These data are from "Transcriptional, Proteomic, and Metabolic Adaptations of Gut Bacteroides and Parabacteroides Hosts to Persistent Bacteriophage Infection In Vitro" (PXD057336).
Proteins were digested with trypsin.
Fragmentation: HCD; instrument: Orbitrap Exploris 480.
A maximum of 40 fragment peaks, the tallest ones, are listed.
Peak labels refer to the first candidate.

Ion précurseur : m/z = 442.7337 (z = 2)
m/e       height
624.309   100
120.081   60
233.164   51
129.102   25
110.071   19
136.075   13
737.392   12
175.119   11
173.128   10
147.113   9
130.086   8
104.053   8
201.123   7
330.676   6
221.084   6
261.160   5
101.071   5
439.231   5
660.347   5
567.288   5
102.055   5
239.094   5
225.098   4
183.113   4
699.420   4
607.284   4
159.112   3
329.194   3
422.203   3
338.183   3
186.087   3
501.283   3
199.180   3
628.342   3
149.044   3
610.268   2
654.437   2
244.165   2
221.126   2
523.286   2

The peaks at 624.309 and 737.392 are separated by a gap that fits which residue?
The two peaks differ by 113.083; this matches leucine or isoleucine (L/I), residue mass 113.084.

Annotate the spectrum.
- y1+, 175.119
- y3+, 439.231
- y4+, 567.288
- y5+, 624.309
- y6+, 737.392
- b2+, 261.160
- y3-NH3+, 422.203
- y5-NH3+, 607.284
- a2+, 233.164
- int GQ, 186.087
- immonium Q, 101.071
- immonium F, 120.081
- immonium Y, 136.075

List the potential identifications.
FIGQYTR
P(correct): 0.99
Next best: none close

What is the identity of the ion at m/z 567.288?
m/z 567.288, ion y4+, the last 4 residues (QYTR), charge 1+.

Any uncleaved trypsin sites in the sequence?
Zero.

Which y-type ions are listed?
y1, y3, y4, y5 and y6.